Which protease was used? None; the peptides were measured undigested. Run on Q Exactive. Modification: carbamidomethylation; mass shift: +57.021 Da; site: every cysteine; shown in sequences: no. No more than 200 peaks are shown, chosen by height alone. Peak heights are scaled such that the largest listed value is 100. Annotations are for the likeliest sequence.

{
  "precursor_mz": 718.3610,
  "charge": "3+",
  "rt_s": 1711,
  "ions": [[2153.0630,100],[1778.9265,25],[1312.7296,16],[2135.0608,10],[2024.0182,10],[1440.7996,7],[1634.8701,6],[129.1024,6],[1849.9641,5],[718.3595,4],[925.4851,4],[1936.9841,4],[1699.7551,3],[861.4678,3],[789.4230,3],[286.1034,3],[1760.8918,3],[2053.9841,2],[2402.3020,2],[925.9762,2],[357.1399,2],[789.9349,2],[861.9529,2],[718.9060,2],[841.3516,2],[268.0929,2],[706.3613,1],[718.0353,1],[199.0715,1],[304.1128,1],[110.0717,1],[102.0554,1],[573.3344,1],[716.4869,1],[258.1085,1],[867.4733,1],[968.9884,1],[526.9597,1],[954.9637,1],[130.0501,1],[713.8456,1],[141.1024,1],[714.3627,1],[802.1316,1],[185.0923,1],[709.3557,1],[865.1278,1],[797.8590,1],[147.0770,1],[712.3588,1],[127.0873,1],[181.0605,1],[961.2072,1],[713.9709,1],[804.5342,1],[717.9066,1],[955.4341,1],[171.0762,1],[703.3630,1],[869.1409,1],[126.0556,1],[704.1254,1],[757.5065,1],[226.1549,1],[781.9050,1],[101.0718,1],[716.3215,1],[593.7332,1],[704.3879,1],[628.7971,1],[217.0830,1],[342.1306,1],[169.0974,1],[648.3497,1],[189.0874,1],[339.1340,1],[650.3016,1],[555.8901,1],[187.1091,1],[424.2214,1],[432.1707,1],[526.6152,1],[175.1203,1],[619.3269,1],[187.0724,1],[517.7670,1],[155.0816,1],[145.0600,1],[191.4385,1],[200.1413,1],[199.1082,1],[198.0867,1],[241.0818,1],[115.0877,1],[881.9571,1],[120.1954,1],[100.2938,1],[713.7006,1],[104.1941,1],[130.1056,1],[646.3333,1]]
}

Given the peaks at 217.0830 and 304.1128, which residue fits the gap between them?
Peak-to-peak difference 87.0298; matches serine (S), residue mass 87.0320.

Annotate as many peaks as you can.
573.3344 (y5), 1312.7296 (y12), 1440.7996 (y13 +Q), 789.4230 (y14++ +H), 1634.8701 (y15 +G), 861.4678 (y16++ +S), 1778.9265 (y17 +G), 1849.9641 (y18 +A), 925.4851 (y18++), 1936.9841 (y19 +S), 968.9884 (y19++), 646.3333 (y19+++), 2024.0182 (y20 +S), 130.0501 (b1 +(ac)-S), 217.0830 (b2 +S), 304.1128 (b3 +S), 432.1707 (b5 +AG), 357.1399 (b8++ +SGH), 841.3516 (b9 +Q), 648.3497 (y12-NH3++), 1760.8918 (y17-H2O), 199.0715 (b2-H2O), 286.1034 (b3-H2O), 102.0554 (a1), 189.0874 (a2), 712.3588 (p-H2O+++), 718.3595 (p+++), 2153.0630 (p), 145.0600 (internal GS), 185.0923 (internal PS), 199.1082 (internal PT), 101.0718 (imm. Q), 110.0717 (imm. H)

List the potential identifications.
1. (ac)-SSSAGSGHQPSQSRAIPTRTV (confidence 99%)